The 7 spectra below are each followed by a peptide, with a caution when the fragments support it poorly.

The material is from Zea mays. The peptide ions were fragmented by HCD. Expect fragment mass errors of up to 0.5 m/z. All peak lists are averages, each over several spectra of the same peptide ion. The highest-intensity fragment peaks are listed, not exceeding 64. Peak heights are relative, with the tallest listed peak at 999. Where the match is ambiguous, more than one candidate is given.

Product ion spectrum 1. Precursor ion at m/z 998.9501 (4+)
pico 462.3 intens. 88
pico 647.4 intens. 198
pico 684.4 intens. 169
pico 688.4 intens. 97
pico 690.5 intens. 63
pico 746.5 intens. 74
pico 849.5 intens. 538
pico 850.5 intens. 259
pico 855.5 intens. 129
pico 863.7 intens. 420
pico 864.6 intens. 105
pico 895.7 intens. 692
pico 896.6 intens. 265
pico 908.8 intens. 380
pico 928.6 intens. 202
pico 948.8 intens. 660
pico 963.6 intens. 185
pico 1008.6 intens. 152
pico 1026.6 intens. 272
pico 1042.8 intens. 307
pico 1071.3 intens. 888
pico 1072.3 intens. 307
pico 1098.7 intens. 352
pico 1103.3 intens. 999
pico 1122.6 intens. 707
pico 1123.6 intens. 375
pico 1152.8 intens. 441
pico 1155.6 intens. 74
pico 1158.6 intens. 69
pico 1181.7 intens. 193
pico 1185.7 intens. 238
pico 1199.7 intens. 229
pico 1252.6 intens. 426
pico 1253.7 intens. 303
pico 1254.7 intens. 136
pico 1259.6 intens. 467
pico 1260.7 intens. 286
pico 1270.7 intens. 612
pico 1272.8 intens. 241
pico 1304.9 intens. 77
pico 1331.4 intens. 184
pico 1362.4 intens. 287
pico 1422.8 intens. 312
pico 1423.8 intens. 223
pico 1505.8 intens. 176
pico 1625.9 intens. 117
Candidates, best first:
- LMGDFNLHGLTAPEEYGGMGLGYM(ox)YHC(cam)IAMEEITR, probability 55%
- LMGDFNLHGLTAPEEYGGM(ox)GLGYMYHC(cam)IAMEEITR, probability 35%
Peak assignments, taking the likeliest candidate: 647.4 [y5], 684.4 [b13^2+], 849.5 [y7], 850.5 [y7 M+1], 908.8 [y23^3+], 928.6 [b8], 1008.6 [b19-18^2+], 1098.7 [b10], 1103.3 [y19^2+], 1122.6 [y9], 1123.6 [y9 M+1], 1181.7 [b11-18], 1199.7 [b11], 1259.6 [y10], 1260.7 [y10 M+1], 1270.7 [b12], 1304.9 [y22-18^2+], 1362.4 [y23^2+], 1422.8 [y11], 1423.8 [y11 M+1], 1625.9 [b15]

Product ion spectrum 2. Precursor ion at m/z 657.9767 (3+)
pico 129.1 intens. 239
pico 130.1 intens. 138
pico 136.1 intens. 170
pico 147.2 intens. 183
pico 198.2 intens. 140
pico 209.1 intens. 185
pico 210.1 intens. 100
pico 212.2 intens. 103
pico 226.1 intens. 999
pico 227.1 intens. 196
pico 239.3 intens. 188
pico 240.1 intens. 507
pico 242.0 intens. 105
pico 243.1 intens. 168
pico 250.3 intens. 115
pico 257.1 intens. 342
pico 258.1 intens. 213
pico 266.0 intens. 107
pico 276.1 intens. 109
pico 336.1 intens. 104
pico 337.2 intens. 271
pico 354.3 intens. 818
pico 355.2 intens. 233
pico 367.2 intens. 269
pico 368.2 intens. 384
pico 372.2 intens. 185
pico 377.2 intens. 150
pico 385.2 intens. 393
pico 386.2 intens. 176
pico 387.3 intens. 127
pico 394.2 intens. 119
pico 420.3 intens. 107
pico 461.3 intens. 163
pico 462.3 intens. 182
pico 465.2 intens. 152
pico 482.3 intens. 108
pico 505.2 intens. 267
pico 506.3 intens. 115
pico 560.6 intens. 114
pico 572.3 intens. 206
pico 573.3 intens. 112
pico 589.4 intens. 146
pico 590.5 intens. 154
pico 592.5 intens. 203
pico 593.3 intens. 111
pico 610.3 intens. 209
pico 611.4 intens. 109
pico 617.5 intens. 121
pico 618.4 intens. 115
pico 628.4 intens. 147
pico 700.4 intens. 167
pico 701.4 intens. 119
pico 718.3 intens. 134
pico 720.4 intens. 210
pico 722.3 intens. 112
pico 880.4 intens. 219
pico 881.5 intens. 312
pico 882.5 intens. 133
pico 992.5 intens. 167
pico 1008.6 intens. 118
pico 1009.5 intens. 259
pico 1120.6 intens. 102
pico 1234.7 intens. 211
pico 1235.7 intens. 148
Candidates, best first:
- QQQPQQPQQYQQ(deam)GQEK, probability 50%
- QQQPQQPQQYQQGQ(deam)EK, probability 35%
- QQQPQQPQQYQ(deam)QGQEK, probability 15%
Peak assignments, taking the likeliest candidate: 136.1 [Y immonium], 147.2 [y1], 239.3 [b2-18], 240.1 [b2-17], 257.1 [b2], 276.1 [y2], 367.2 [b3-18], 368.2 [b3-17], 385.2 [b3], 461.3 [y4], 465.2 [b4-17], 482.3 [b4], 505.2 [y8^2+], 572.3 [y5-18], 610.3 [b5], 611.4 [b5 M+1], 718.3 [y6], 720.4 [b6-18], 881.5 [y7], 882.5 [y7 M+1], 992.5 [y8-17], 1009.5 [y8], 1234.7 [y10], 1235.7 [y10 M+1]

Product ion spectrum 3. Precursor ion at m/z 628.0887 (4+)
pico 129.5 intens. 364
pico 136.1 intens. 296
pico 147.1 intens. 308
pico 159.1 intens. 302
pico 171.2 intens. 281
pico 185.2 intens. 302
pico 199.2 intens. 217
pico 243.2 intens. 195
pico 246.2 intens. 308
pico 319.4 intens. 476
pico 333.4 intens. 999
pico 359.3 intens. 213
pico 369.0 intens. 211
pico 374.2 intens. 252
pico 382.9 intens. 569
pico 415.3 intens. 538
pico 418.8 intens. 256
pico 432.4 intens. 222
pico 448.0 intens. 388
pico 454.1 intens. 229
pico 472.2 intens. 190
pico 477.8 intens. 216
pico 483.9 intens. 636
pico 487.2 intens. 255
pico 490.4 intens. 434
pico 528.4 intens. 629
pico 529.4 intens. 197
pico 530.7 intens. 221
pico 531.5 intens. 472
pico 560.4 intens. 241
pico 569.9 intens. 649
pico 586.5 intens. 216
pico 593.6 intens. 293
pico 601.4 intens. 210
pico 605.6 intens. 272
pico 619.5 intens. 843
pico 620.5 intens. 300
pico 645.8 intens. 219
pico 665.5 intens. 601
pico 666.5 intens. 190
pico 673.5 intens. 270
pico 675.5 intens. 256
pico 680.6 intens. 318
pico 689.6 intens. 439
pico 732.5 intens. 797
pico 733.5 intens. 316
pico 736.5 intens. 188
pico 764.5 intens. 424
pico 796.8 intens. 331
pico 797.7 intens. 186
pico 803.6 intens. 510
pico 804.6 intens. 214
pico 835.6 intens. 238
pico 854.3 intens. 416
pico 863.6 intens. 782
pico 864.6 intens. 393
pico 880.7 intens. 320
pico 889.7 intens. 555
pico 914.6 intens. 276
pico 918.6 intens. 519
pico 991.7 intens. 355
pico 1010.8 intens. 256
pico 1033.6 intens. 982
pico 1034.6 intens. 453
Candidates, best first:
- REELHVVKPTTSVDDALEMLVK, probability 99%
Peak assignments: 147.1 [y1], 246.2 [y2], 333.4 [b5^2+], 359.3 [y3], 382.9 [b6^2+], 415.3 [b3], 432.4 [b7^2+], 490.4 [y4], 528.4 [b4], 529.4 [b4 M+1], 531.5 [b14^3+], 569.9 [b15^3+], 593.6 [b16^3+], 601.4 [y5-18 or y11-18^2+], 619.5 [y5], 620.5 [y5 M+1], 665.5 [b5], 666.5 [b5 M+1], 689.6 [b12^2+], 732.5 [y6], 733.5 [y6 M+1], 764.5 [b6], 796.8 [b14^2+], 803.6 [y7], 804.6 [y7 M+1], 835.6 [a7], 854.3 [b15^2+], 863.6 [b7], 864.6 [b7 M+1], 889.7 [b16^2+], 918.6 [y8], 991.7 [b8 or y18^2+], 1010.8 [b18^2+], 1033.6 [y9], 1034.6 [y9 M+1]

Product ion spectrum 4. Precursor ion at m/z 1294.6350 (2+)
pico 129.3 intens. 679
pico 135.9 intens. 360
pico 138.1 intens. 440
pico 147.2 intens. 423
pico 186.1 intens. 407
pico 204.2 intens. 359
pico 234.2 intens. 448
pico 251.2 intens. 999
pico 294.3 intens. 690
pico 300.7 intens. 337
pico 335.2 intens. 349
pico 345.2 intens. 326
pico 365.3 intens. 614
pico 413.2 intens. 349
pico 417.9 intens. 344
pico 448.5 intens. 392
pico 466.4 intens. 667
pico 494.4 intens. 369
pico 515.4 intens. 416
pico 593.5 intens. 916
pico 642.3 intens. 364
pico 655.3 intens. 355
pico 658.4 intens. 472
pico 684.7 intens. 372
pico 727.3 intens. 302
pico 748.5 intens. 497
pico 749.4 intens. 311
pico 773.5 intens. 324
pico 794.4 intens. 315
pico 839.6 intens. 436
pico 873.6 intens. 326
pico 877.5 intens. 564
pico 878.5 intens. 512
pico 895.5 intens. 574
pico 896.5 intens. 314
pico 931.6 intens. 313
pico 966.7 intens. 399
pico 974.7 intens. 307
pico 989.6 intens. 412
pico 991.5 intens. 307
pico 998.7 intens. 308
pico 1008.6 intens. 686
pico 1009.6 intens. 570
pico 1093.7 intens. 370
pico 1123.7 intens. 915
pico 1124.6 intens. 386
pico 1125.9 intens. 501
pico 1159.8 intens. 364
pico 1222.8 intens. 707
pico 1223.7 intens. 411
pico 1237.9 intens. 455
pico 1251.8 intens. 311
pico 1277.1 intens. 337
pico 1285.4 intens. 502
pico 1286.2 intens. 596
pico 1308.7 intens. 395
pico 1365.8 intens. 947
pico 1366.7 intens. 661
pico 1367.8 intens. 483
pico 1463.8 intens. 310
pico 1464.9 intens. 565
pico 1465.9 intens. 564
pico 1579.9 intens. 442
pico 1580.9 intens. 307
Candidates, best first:
- LHGGTPAN(deam)FLDVGGSASEGQVVEAFK, probability 98%
Peak assignments: 147.2 [y1], 251.2 [b2], 294.3 [y2], 365.3 [y3 or b4], 466.4 [b5], 494.4 [y4], 593.5 [y5], 877.5 [y8], 1093.7 [y10], 1251.8 [y12], 1285.4 [parent-18^2+], 1308.7 [y13], 1365.8 [y14], 1366.7 [y14 M+1], 1464.9 [y15], 1465.9 [y15 M+1], 1579.9 [y16], 1580.9 [y16 M+1]

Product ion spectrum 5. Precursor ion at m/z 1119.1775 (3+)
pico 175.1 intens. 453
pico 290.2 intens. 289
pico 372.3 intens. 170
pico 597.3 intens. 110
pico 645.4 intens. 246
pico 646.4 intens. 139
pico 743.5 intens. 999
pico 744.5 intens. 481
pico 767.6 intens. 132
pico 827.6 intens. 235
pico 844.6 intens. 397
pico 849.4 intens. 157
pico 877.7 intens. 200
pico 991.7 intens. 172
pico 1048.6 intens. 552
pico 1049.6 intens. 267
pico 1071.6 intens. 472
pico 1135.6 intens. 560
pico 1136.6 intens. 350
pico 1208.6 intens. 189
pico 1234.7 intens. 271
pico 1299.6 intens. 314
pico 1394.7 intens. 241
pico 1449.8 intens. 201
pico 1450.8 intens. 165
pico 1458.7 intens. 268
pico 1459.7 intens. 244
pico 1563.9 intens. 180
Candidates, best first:
- LGSPLSWDHITNQIGMFC(cam)YSGM(ox)TPEQVDR, probability 90%
Peak assignments: 175.1 [y1], 290.2 [y2], 372.3 [y6^2+ or y3-17], 646.4 [y5], 743.5 [y6], 744.5 [y6 M+1], 827.6 [y7-17], 844.6 [y7], 991.7 [y8], 1048.6 [y9], 1049.6 [y9 M+1], 1135.6 [y10], 1136.6 [y10 M+1], 1449.8 [b13], 1450.8 [b13 M+1], 1458.7 [y12], 1459.7 [y12 M+1]

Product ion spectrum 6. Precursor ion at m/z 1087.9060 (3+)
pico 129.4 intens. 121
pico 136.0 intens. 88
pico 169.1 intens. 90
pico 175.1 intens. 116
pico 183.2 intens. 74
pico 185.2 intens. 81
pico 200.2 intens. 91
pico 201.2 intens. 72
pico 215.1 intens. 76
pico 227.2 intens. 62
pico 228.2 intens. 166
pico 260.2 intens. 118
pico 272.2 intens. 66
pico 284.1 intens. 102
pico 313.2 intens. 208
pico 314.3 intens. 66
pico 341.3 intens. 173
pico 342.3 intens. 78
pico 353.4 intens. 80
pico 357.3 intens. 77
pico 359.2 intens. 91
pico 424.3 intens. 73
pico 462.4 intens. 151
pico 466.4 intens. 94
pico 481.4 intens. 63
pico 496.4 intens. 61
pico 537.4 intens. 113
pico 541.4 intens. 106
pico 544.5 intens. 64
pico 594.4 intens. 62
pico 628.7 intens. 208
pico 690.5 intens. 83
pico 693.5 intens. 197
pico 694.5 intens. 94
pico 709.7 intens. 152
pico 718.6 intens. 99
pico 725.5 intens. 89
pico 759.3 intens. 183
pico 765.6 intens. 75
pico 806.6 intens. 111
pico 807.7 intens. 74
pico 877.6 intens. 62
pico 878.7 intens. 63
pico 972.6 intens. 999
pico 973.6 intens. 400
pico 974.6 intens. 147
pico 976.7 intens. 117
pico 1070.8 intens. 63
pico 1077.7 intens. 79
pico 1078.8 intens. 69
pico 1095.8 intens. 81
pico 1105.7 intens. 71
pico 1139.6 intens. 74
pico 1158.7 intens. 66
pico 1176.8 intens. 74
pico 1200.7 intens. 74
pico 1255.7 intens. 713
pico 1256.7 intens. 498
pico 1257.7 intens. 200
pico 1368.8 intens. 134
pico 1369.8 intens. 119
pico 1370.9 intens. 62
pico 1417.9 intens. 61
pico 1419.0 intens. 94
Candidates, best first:
- LGGIPVGVIAVETQTVMQ(deam)VIPADPGQLDSAER, probability 60%
- LGGIPVGVIAVETQ(deam)TVMQVIPADPGQLDSAER, probability 25%
- LGGIPVGVIAVETQTVMQVIPADPGQ(deam)LDSAER, probability 10%
Peak assignments, taking the likeliest candidate: 175.1 [y1], 200.2 [a3], 228.2 [b3], 341.3 [b4], 357.3 [y3-18], 462.4 [y4], 537.4 [b6], 544.5 [y10^2+], 594.4 [b7], 628.7 [y12^2+], 690.5 [y6], 693.5 [b8], 694.5 [b8 M+1], 718.6 [b15^2+], 759.3 [b16-18^2+], 806.6 [b9], 807.7 [b9 M+1], 877.6 [b10], 972.6 [y9], 973.6 [y9 M+1], 976.7 [b11], 1077.7 [a12], 1105.7 [b12], 1158.7 [y11], 1255.7 [y12], 1256.7 [y12 M+1], 1368.8 [y13], 1369.8 [y13 M+1], 1417.9 [b15-18]

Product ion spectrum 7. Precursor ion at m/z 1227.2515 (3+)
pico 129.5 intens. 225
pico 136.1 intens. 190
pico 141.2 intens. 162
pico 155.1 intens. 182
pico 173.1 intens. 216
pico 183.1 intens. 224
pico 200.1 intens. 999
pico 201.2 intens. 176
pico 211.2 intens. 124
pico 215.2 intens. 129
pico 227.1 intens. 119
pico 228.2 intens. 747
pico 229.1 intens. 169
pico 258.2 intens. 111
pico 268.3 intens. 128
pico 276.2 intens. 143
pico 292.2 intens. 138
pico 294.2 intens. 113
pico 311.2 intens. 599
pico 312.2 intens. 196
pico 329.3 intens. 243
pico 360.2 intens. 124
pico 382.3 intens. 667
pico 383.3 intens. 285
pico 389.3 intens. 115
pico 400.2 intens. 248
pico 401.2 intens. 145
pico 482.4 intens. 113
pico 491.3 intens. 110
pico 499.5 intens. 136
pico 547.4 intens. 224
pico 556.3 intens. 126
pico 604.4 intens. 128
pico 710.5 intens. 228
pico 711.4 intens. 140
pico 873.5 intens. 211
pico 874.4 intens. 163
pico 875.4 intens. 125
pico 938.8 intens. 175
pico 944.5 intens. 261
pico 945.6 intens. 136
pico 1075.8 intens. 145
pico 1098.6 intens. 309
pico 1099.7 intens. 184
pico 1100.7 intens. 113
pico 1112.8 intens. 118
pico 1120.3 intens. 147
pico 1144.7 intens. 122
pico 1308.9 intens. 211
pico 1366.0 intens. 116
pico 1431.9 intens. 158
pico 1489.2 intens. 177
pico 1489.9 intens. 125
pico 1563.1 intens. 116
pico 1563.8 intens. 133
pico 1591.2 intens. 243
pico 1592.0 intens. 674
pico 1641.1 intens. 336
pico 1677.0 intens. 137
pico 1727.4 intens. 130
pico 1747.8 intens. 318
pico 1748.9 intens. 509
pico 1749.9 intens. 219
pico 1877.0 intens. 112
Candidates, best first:
- NITAVGFDMDYTLAQ(deam)YKPETFESLAYYGTIEK, probability 99%
Peak assignments: 136.1 [Y immonium], 200.1 [a2], 211.2 [b2-17], 228.2 [b2], 258.2 [y2-18], 276.2 [y2], 311.2 [b3-18], 329.3 [b3], 382.3 [b4-18], 389.3 [y3], 400.2 [b4], 482.4 [b5-17], 499.5 [b5], 547.4 [y5], 556.3 [b6], 710.5 [y6], 873.5 [y7], 938.8 [y16^2+], 944.5 [y8], 945.6 [y8 M+1], 1075.8 [y18-18^2+], 1120.3 [y19^2+], 1144.7 [y10], 1308.9 [y22^2+], 1431.9 [y24^2+], 1489.2 [y25^2+], 1563.1 [y26^2+], 1591.2 [y27^2+], 1641.1 [y28^2+], 1747.8 [y15]